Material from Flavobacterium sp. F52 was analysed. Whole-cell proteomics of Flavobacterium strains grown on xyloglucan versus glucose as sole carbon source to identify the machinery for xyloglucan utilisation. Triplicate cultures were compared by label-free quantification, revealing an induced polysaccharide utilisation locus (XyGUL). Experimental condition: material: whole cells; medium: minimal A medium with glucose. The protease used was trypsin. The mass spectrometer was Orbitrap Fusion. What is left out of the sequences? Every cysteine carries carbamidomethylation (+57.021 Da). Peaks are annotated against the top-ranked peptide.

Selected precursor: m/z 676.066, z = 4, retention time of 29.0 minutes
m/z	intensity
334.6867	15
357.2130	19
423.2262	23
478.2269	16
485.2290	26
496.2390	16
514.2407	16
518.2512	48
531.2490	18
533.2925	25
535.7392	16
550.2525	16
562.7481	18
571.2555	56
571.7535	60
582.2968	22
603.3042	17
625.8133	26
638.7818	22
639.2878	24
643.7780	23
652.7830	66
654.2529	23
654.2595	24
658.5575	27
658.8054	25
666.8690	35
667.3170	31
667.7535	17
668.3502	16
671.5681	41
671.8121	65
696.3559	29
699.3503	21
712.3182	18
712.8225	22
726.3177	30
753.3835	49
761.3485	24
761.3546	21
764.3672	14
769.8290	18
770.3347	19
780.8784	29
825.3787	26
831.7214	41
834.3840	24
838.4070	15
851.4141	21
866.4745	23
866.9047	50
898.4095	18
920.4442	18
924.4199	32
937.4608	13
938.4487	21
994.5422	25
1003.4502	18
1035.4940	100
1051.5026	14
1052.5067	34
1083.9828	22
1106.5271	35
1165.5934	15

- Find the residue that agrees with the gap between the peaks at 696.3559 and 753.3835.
  The residue mass of glycine (G) is 57.0215, which matches the gap of 57.0276.

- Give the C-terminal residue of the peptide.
  K, that is, lysine.

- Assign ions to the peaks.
  423.2262 y3+ | 485.2290 b9++ | 518.2512 y9++ | 533.2925 b5+ | 562.7481 b11-NH3++ | 571.2555 b11++ | 571.7535 b11++ isotope | 582.2968 y10++ | 625.8133 y11++ | 643.7780 b12-H2O++ | 652.7830 b12++ | 671.5681 precursor-H2O++++ | 671.8121 precursor-NH3++++ | 696.3559 b6+ | 699.3503 y12++ | 726.3177 b13++ | 753.3835 b7+ | 769.8290 b14++ | 770.3347 b14++ isotope | 780.8784 y13++ | 825.3787 b15-NH3++ | 831.7214 y22+++ | 834.3840 y7-NH3+ | 851.4141 y7+ | 866.9047 y15++ | 920.4442 y8-H2O+ | 924.4199 y16++ | 938.4487 y8+ | 1003.4502 y18++ | 1035.4940 y9+

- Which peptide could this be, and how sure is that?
  AHRPAYGTDGDYFSKPSAEDIFEK (near certain)

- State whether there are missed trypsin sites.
  Zero missed sites.

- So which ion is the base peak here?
  Peak m/z 1035.4940 -> y9+: the last 9 residues (PSAEDIFEK), charge 1+.